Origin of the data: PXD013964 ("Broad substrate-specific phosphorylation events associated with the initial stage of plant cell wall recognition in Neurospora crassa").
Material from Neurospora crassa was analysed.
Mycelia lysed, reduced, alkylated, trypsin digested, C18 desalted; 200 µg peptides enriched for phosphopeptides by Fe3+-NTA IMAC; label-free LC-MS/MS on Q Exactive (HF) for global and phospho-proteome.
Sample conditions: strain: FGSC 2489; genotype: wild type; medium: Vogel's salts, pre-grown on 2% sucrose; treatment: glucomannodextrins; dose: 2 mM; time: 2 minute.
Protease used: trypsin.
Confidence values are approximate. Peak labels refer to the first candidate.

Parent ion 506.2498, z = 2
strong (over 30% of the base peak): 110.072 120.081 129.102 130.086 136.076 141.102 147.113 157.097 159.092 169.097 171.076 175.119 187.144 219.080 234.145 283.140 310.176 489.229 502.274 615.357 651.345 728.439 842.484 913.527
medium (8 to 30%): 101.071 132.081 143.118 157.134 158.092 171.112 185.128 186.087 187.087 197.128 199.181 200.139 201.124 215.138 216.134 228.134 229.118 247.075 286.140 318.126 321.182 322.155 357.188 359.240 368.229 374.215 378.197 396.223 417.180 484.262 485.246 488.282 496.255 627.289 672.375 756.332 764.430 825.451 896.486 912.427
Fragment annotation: 147.113 is y1 +K, 310.176 is y2 +Y, 496.255 is y3 +W, 627.289 is y4 +M, 756.332 is y5 +E, 912.427 is y7 +GV, 157.097 is b2 +VG, 130.086 is y1-NH3, 129.102 is a2, 286.140 is GVE internal, 417.180 is GVEM internal, 136.076 is imm. Y, 159.092 is imm. W
Potential peptides: {"VGVEMWYK": 0.99}
Modified residues: none
Mass error: -4.4 ppm
Share of listed intensity explained: 24%
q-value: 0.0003
From protein: Large ribosomal subunit protein bL19m (img1, Q7RYW8)
Measured neutral mass: 1010.485 Da
Residues whose order the peaks leave open: none